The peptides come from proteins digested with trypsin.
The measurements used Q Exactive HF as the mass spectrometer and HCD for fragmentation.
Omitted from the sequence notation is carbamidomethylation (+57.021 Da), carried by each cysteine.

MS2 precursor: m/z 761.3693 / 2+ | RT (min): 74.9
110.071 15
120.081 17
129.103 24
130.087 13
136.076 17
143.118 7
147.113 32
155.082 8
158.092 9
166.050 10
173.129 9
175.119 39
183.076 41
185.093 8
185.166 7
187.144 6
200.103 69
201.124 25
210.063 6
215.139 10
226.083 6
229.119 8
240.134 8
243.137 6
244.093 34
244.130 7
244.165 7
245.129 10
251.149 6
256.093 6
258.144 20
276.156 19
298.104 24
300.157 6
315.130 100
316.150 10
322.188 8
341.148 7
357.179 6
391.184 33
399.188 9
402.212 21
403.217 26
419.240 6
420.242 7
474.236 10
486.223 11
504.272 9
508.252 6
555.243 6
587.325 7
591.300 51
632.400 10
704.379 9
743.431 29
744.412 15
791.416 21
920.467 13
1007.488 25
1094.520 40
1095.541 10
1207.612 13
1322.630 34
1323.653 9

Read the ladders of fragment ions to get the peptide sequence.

In neutral form, the 2+ precursor at m/z 761.3693 has a mass of 1520.724 Da.

The y ions, taken from the C-terminus, build up from water plus a proton (19.018):
y1 147.113: +128.095 = K
y2 276.156: +129.043 = E
y3 391.184: +115.028 = D
y4 504.272: +113.088 = L/I
y5 591.300: +87.028 = S
y6 704.379: +113.079 = L/I
y7 791.416: +87.037 = S
y8 920.467: +129.051 = E
y9 1007.488: +87.021 = S
y10 1094.520: +87.032 = S
y11 1207.612: +113.092 = L/I
y12 1322.630: +115.018 = D
Step from the last y ion to MH+: 199.10 = possibly A + Q (order not shown)

b series | from N-terminus | start H+ (1.007):
b2 200.103: +199.096 = possibly A + Q (order not shown)
b3 315.130: +115.027 = D

These steps get as far as {199.096}DLSSESLSLDEK, leaving the gaps open. Any L could be I.

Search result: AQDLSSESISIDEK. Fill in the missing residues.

AQ weighs 199.096, for the gap of 199.096.
The peptide's calculated mass is 1520.721 Da.

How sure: 0.99
Peak labels:
147.113,y1 +K
276.156,y2 +E
391.184,y3 +D
504.272,y4 +I
591.300,y5 +S
704.379,y6 +I
791.416,y7 +S
920.467,y8 +E
1007.488,y9 +S
1094.520,y10 +S
1207.612,y11 +L
1322.630,y12 +D
200.103,b2 +AQ
315.130,b3 +D
129.103,y1-H2O
130.087,y1-NH3
258.144,y2-H2O
183.076,b2-NH3
298.104,b3-NH3
173.129,int(LS-CO)
201.124,int(LS)
229.119,int(DL)
244.093,int(QD)
316.150,int(DLS)
357.179,int(QDL)